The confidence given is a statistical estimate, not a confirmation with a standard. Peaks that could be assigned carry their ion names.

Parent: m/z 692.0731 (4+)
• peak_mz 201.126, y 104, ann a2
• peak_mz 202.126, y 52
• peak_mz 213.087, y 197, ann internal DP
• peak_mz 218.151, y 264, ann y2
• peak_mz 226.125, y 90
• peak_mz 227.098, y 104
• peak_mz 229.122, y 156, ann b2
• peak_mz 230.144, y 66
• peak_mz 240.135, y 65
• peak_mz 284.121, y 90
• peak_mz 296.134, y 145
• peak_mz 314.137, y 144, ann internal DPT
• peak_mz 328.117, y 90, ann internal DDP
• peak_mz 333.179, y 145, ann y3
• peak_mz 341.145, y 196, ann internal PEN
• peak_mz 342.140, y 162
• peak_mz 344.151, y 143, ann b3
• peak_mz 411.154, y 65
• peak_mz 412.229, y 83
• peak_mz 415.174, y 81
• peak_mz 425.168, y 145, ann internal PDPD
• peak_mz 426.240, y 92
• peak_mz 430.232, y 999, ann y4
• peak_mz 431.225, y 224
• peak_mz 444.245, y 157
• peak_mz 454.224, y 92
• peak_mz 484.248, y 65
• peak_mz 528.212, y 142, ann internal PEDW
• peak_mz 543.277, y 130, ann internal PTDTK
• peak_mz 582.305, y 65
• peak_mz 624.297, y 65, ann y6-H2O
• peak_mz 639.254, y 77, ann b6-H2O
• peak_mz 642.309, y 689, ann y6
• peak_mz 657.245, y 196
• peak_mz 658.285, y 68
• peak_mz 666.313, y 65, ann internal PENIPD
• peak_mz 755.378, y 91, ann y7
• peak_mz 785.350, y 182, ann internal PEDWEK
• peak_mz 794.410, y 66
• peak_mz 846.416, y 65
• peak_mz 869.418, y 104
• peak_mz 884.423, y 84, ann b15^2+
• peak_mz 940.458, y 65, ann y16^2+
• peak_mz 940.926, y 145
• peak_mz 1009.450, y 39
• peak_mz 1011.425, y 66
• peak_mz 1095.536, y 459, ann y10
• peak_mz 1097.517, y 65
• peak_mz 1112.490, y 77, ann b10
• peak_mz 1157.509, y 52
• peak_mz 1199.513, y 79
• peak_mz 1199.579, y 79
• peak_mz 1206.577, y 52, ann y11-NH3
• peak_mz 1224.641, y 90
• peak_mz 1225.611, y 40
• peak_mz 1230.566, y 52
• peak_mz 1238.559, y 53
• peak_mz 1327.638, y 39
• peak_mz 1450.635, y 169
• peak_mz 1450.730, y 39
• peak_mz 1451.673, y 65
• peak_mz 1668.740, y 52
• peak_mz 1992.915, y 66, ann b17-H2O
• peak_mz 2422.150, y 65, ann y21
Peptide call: IDDPTDTKPEDWEKPENIPDPDAK (strong)
Modifications: none
Molecular formula: C120H181N29O46
Theoretical neutral mass: 2764.2715 Da
Error: -3.0 ppm
Explained intensity: 60%
Bonds covered: 11 of 23
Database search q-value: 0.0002
Observed mass: 2764.263 Da
Stretches of unproven order: I1-D2, P4-K8, P9-E10, D11-K14, E16-N17, P19-D20, A23-K24

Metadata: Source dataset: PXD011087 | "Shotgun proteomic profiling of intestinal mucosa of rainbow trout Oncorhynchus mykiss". Source organism: Oncorhynchus mykiss. The sample: material: posterior intestinal mucosa; treatment: Yersinia ruckeri biotype 2 (A7959-11) bath exposure; time: 3 days post exposure; extract: FASP tryptic digest. Cleavage enzyme: trypsin. The experiment used TripleTOF 5600 as its mass spectrometer.